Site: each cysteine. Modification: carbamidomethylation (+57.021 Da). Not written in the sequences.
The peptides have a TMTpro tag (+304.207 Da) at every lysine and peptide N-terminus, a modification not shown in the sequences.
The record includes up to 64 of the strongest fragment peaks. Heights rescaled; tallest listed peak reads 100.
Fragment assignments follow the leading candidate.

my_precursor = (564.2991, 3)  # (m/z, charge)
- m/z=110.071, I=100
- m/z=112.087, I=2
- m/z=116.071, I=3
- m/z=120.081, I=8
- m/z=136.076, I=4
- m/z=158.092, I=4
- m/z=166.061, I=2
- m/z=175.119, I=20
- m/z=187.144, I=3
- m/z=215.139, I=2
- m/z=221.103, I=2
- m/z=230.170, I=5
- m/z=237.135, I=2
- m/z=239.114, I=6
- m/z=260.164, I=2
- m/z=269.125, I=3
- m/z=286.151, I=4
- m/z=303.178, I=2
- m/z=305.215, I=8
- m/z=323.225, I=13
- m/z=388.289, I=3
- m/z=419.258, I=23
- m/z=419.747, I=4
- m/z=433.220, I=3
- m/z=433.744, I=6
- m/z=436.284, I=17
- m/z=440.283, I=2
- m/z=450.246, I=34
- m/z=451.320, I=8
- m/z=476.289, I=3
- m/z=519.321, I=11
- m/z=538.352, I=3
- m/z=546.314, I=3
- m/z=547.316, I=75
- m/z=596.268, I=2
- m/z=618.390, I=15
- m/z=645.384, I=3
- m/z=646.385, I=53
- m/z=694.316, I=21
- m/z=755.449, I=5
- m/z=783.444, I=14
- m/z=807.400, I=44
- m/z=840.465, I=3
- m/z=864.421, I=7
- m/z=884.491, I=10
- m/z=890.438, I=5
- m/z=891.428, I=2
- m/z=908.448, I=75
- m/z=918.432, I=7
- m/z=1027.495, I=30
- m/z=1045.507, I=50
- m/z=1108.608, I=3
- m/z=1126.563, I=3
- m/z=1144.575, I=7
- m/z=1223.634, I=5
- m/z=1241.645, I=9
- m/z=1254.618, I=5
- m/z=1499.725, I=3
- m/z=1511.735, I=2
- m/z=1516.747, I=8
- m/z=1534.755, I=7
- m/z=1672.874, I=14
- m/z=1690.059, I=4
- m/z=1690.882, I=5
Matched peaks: 110.071 = immonium H | 112.087 = immonium R-NH3 | 120.081 = immonium F | 158.092 = y1-NH3 | 175.119 = y1 | 187.144 = internal-TL-CO | 215.139 = internal-TL | 221.103 = internal-HT-H2O | 237.135 = internal-VH | 239.114 = internal-HT | 286.151 = y2-NH3 | 303.178 = y2 | 305.215 = tag ion | 419.258 = b1 | 433.220 = y3-NH3 | 433.744 = b5-H2O++ | 450.246 = y3 | 519.321 = a2 | 547.316 = b2 | 618.390 = a3 | 646.385 = b3 | 694.316 = y5 | 755.449 = a4 | 783.444 = b4 | 807.400 = y6 | 884.491 = b5 | 890.438 = y7-H2O | 891.428 = y7-NH3 | 908.448 = y7 | 1027.495 = y8-H2O | 1045.507 = y8 | 1108.608 = b7-H2O | 1126.563 = y9-H2O | 1144.575 = y9 | 1223.634 = b8-H2O | 1241.645 = b8 | 1254.618 = y10-H2O | 1690.882 = parent
Sequence: NQVHTLEDFQR
How sure: 99%
Modifications: only the fixed ones | Formula: C67[13C]7H116N20[15N]2O23 | Theoretical neutral mass: 1689.8759 Da | Explained intensity: 84% | Backbone bonds with an ion: 9 of 10 | Protein: 3-hydroxyacyl-CoA dehydrogenase type-2 (Hsd17b10, O70351) | Taxon: Rattus norvegicus | Stretches of unproven order: E7-D8

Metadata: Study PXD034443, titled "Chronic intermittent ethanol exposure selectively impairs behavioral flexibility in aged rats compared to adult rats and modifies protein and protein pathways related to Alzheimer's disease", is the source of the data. The sample material stems from Rattus norvegicus. Protease: trypsin. Acquired on Q Exactive HF.